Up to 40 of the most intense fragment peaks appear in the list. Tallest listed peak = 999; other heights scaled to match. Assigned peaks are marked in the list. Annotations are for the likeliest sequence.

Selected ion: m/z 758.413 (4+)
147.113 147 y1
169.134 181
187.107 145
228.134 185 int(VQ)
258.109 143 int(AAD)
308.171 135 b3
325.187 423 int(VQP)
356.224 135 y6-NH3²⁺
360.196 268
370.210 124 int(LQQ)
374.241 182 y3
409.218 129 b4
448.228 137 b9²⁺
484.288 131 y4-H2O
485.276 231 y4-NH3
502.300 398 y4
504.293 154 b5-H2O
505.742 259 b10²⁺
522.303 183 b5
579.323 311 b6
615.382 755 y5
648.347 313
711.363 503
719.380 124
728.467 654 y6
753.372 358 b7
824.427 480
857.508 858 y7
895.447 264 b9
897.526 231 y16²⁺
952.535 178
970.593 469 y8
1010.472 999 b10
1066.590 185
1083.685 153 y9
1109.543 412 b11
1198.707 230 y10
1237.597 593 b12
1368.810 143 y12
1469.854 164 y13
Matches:
- AHVTLGC(pam)AADVQPVQTGLDLLEILQQVK	fair

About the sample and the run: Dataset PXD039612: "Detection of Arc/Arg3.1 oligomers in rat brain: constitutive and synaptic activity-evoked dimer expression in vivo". The sample was obtained from Rattus norvegicus. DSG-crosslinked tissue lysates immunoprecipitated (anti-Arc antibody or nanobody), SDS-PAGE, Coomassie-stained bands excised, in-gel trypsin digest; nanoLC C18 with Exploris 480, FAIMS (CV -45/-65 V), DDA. The enzyme used for digestion was trypsin. MS/MS on Orbitrap Exploris 480, fragmentation by HCD.